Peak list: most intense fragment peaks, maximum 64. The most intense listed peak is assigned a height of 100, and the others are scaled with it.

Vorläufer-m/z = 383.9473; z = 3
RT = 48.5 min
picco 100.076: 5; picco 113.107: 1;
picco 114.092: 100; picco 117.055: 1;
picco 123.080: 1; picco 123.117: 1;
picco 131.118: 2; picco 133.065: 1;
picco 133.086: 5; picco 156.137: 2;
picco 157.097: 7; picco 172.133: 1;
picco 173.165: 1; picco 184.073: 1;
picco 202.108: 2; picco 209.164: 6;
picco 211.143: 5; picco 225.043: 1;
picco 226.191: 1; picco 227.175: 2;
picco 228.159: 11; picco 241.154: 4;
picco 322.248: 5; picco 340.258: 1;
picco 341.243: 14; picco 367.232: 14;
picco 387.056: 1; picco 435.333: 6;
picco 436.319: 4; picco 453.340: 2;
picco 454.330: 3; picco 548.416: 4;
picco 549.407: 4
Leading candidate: unknown
Observed mass: 1148.820 Da

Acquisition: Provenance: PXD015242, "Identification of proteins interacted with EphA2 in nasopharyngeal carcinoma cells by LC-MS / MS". In terms of species, the sample is from Homo sapiens. Experimental condition: strain: 5-8F nasopharyngeal carcinoma cell line; material: cell lysate; health: nasopharyngeal carcinoma; extract: anti-EphA2 co-immunoprecipitate, SDS-PAGE in-gel tryptic digest. Cleavage enzyme: trypsin. Peptides were fragmented with HCD and the spectra were recorded on Q Exactive.